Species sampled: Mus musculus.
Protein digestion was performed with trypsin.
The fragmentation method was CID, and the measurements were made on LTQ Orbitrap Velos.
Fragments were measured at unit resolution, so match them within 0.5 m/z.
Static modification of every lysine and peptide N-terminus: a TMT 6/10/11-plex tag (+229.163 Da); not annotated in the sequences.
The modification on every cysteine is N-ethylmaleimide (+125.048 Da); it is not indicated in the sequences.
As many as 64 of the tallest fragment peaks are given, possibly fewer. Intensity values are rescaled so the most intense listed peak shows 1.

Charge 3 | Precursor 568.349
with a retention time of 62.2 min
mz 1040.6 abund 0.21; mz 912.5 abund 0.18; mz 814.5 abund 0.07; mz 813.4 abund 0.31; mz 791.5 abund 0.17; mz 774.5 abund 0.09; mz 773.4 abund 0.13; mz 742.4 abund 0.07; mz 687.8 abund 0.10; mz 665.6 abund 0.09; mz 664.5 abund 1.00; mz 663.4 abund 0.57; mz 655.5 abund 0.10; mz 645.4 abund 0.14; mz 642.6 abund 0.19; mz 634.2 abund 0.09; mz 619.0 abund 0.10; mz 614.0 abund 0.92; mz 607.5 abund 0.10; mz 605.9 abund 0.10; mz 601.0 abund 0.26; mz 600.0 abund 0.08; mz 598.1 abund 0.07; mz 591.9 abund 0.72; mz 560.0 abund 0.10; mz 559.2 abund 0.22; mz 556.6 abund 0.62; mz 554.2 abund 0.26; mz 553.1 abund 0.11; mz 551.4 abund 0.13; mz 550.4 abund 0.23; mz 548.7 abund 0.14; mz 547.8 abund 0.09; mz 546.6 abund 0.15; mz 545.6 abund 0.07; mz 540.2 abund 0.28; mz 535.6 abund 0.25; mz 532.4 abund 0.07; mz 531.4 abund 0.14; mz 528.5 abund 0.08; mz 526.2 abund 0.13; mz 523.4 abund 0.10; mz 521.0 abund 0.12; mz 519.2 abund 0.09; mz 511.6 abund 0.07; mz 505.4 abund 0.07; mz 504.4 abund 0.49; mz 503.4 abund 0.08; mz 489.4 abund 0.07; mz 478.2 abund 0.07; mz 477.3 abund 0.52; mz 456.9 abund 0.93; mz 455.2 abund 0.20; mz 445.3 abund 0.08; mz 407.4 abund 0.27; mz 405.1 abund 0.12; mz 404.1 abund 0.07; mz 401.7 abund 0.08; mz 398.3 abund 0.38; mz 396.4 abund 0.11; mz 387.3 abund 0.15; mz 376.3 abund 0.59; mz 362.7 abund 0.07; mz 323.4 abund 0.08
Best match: LQVATAVQWTK
Confidence: firm
Modifications: only the fixed ones
Explained intensity: 51%
Cleavages seen: 6 of 10
Source protein: Integrin alpha-5 (Itga5, P11688)
Position in protein: 984-994
Fragment assignments: b5-H2O^2 (362.7), y1 (376.3), y4^2 (396.4), b6-H2O^2 (398.3), b6^2 (407.4), b7^2 (456.9), y2 (477.3), y2 13C (478.2), b8^2 (521.0), b9^2 (614.0), y3-H2O (645.4), b10-H2O^2 (655.5), y3 (663.4), b10^2 (664.5), b5 (742.4), y4-H2O (773.4), y4 (791.5), b6 (813.4), b6 13C (814.5), b7 (912.5), b8 (1040.6)